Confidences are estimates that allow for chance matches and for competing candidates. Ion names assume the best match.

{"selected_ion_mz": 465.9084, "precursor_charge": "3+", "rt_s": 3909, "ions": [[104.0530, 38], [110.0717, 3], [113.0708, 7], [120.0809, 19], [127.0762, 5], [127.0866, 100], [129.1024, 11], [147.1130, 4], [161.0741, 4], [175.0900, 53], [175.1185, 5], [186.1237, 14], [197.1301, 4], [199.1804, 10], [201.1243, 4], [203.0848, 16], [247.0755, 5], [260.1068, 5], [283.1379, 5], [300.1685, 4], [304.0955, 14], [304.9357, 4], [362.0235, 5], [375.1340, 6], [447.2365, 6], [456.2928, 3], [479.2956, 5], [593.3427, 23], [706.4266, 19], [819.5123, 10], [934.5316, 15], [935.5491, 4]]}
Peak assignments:
ion	m/z
y1+ +K	147.11
y3+ +K[Carbamidomethyl]F	479.30
y4+ +N	593.34
y5+ +I	706.43
y6+ +L	819.51
y7+ +D	934.53
b2+ +AM	203.08
y1-H2O+	129.10
a2+	175.09
internal MD	247.08
internal MAG	260.11
internal NK[Carbamidomethyl]	300.17
internal GMD	304.10
internal AGMD	375.13
internal NK[Carbamidomethyl]F	447.24
imm. M	104.05
imm. F	120.08
Ranking: {"AMAGMDLINK[Carbamidomethyl]FK": "75%"}
Observed mass: 1394.703 Da

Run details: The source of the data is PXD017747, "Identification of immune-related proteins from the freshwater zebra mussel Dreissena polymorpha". organism=Dreissena polymorpha. Digestion: trypsin. What were the spectra measured on? Q Exactive HF.